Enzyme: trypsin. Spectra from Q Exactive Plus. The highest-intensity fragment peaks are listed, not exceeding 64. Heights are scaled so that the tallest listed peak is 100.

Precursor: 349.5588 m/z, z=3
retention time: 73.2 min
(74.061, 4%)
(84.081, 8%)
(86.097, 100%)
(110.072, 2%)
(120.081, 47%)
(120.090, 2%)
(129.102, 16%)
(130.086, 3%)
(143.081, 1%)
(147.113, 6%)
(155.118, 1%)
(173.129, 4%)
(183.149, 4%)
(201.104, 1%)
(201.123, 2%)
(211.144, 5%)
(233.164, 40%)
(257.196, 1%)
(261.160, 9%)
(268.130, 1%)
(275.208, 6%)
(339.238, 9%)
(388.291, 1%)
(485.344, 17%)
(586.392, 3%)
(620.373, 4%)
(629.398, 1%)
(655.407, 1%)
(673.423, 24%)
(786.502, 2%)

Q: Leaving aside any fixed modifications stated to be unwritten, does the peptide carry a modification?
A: Nope.

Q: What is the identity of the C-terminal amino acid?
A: Lysine, i.e. K.

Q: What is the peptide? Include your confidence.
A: {"IFISTPLKK": "confident, 99%"}

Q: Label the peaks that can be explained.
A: 147.11 [y1]; 74.06 [y1²⁺]; 275.21 [y2]; 388.29 [y3]; 485.34 [y4]; 586.39 [y5]; 673.42 [y6]; 786.50 [y7]; 261.16 [b2]; 129.10 [y1-H2O]; 130.09 [y1-NH3]; 257.20 [y2-H2O]; 655.41 [y6-H2O]; 233.16 [a2]; 173.13 [int. IS-CO]; 183.15 [int. PL-CO]; 201.12 [int. IS]; 211.14 [int. PL]; 339.24 [int. PLK]; 84.08 [imm(K-NH3)]; 86.10 [imm(L/I)]; 120.08 [imm(F)]

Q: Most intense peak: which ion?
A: The peak at m/z 86.097 is the ion imm(L/I), which here means the immonium ion of leucine or isoleucine.

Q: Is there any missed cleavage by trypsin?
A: Yes: after K8 (1 in all).

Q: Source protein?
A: RNA helicase (PBANKA_0306800, A0A509AEV0), residues 254 to 262.